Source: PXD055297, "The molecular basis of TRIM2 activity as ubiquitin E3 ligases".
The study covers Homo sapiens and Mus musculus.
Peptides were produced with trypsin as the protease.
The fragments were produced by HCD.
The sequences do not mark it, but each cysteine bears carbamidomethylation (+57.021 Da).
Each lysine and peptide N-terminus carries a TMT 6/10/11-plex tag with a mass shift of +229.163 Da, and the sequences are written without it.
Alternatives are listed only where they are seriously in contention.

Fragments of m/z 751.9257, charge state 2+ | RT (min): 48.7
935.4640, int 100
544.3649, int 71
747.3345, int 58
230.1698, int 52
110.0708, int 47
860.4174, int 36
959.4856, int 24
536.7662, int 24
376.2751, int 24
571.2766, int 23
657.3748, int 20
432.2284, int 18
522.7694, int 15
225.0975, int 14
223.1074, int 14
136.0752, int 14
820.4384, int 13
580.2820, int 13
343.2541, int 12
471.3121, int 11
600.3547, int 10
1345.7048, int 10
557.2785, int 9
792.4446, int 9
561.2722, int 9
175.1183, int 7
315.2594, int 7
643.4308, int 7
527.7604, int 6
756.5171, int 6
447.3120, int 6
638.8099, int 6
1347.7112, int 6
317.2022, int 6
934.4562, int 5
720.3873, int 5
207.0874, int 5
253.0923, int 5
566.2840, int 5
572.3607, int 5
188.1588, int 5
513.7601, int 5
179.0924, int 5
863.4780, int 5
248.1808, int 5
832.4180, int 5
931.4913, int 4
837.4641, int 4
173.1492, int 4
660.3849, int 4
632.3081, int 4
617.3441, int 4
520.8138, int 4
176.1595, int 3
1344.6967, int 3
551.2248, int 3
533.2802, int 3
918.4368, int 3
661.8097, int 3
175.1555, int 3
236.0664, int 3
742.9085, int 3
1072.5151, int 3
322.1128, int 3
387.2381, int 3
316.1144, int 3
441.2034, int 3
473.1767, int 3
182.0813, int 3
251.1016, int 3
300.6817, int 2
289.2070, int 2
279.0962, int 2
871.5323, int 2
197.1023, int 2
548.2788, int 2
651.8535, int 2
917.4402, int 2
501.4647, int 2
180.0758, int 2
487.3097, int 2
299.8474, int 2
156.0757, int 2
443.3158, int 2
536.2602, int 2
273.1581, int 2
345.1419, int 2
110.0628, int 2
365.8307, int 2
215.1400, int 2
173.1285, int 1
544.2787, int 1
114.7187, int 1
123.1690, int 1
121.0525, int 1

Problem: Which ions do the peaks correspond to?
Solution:
230.1698  cleaved tag
289.2070  a1
316.1144  internal DEA
317.2022  b1
376.2751  y1
432.2284  b2
447.3120  y2
533.2802  a3
544.3649  y3
561.2722  b3
632.3081  b4
643.4308  y4
747.3345  b5
756.5171  y5
832.4180  a6
860.4174  b6
931.4913  a7
959.4856  b7

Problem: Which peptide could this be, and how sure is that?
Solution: SDEADLVPAK [99%]

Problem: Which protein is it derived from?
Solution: Chromobox protein homolog 1 (CBX1, P83916, Homo sapiens), residues 141 to 150.